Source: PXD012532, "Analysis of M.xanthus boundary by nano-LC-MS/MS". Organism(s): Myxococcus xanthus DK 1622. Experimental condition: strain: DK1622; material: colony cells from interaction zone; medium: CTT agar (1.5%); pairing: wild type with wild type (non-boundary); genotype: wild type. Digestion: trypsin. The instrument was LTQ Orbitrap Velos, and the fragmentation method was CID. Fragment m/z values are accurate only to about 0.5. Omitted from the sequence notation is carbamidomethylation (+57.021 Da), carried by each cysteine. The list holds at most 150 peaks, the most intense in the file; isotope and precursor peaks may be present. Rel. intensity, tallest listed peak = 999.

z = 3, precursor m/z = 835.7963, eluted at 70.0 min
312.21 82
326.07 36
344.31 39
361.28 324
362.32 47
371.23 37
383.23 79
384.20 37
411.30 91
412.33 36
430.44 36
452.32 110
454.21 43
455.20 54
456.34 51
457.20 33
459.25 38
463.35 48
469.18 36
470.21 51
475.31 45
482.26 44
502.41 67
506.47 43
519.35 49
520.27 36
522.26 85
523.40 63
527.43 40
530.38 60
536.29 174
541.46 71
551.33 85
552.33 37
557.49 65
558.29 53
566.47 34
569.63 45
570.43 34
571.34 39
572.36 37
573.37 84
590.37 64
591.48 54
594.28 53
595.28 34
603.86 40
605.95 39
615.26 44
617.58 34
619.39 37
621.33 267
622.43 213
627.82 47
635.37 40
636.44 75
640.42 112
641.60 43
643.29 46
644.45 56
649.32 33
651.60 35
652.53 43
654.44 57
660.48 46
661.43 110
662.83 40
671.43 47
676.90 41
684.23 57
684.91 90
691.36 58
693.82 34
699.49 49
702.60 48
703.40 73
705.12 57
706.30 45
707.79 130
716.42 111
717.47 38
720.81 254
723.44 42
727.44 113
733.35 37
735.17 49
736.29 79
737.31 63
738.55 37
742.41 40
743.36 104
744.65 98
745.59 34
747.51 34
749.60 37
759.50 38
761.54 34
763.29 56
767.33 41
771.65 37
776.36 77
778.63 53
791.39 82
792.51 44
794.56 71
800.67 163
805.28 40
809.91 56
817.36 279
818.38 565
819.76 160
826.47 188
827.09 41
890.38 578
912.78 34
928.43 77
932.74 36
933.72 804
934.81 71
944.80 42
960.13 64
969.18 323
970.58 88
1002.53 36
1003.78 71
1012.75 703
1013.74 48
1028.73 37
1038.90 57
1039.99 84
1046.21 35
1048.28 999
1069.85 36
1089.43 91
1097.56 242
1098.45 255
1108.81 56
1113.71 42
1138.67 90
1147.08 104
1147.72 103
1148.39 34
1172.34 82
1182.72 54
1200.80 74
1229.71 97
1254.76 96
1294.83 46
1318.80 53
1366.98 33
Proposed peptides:
#1 VLVVASASPTLTHPSQLTAQELSR, 99%
PTMs: none
Precursor mass error: +2.9 ppm
Explained intensity: 33%
Cleavages seen: 10 of 23
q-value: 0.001
Species: Myxococcus xanthus
Precursor neutral mass: 2504.367 Da
Specificity: one end was not made by the enzyme
Assigned peaks:
- y20²⁺, 1048.28
- y17²⁺, 933.72
- y19²⁺, 1012.75
- y16²⁺, 890.38
- y18²⁺, 969.18
- y21²⁺, 1097.56
- b8, 727.44
- b7, 640.42
- y22²⁺, 1147.08
- y11, 1229.71
- b4, 411.30
- b6-H2O, 551.33
- y14²⁺, 791.39
- b3, 312.21
- y6, 703.40
- b5, 482.26
- b7 iso1, 641.60
- b6-H2O iso1, 552.33